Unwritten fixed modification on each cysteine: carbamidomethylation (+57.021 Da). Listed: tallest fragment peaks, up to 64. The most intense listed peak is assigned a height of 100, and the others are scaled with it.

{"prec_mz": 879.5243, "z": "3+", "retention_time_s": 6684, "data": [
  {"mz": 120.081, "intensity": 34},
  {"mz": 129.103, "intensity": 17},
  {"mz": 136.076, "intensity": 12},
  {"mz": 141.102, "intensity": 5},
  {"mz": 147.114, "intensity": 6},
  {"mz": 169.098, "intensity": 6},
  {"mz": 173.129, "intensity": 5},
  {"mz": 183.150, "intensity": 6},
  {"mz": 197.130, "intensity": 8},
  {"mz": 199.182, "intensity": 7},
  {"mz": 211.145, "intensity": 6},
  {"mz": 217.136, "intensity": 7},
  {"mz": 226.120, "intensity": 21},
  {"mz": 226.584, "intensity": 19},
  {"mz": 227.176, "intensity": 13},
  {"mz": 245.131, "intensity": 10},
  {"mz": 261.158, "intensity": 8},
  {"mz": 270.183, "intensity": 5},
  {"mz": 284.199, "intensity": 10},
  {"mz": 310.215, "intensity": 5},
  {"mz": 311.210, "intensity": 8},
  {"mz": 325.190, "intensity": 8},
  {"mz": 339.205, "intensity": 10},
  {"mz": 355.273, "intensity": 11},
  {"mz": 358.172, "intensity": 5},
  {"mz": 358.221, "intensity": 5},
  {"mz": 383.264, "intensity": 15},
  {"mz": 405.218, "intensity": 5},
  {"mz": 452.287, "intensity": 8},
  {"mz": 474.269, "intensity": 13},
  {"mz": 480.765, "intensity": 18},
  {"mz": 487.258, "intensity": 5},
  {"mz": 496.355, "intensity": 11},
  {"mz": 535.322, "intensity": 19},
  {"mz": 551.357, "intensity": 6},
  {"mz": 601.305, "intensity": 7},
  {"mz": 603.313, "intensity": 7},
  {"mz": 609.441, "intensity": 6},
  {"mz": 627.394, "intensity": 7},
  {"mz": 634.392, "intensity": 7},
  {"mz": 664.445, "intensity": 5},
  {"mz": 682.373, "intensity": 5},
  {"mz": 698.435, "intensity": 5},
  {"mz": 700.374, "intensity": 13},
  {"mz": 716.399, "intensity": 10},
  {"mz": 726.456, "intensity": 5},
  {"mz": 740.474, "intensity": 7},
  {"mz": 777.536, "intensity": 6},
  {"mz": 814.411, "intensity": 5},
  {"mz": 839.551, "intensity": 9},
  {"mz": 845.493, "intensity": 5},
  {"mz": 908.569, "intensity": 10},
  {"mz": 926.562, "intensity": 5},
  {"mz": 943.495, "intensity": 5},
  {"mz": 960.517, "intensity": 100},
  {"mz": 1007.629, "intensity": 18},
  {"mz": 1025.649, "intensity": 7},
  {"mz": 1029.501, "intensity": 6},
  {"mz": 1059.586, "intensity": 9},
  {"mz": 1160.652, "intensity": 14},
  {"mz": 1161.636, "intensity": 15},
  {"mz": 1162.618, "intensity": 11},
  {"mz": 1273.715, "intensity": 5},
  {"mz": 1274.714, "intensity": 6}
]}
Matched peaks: 147.11 (y1 +K), 261.16 (y2 +N), 474.27 (y4 +NV), 603.31 (y5 +E), 716.40 (y6 +L), 960.52 (y8 +PF), 480.77 (y8++), 1059.59 (y9 +V), 1160.65 (y10 +T), 1273.72 (y11 +L), 227.18 (b2 +LL), 284.20 (b3 +G), 383.26 (b4 +V), 496.36 (b5 +L), 609.44 (b6 +L), 740.47 (b7 +M), 839.55 (b8 +V), 926.56 (b9 +S), 1025.65 (b10 +V), 129.10 (y1-H2O), 943.50 (y8-NH3), 908.57 (b9-H2O), 1007.63 (b10-H2O), 199.18 (a2), 355.27 (a4), 141.10 (internal-PA-CO), 169.10 (internal-PA), 197.13 (internal-VP), 217.14 (internal-PF-CO), 226.12 (internal-PAG), 245.13 (internal-PF), 270.18 (internal-LGV), 325.19 (internal-VPAG), 339.21 (internal-PAGL), 358.22 (internal-LLM), 452.29 (internal-PAGLL), 487.26 (internal-PFLE), 601.31 (internal-PFLEN), 700.37 (internal-PFLENV), 120.08 (imm(F)), 1274.71 (y11 isotope)
Potential peptides:
- LLGVLLMVSVPAGLLTVPFLENVNK - high
Mods: none | Theoretical neutral mass: 2635.5387 Da | Error: +4.7 ppm | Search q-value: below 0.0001 | Organism: Arabidopsis thaliana | Precursor neutral mass: 2635.551 Da | Stretches of unproven order: P11-L14, P18-F19, N22-V23

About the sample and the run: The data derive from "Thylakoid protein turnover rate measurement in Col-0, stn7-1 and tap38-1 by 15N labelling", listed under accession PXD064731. The specimen is from Arabidopsis thaliana. Sample conditions: strain: Col-0; genotype: wild type; treatment: 15N metabolic labelling. The protease here was trypsin. Acquired on Orbitrap Exploris 240 with HCD.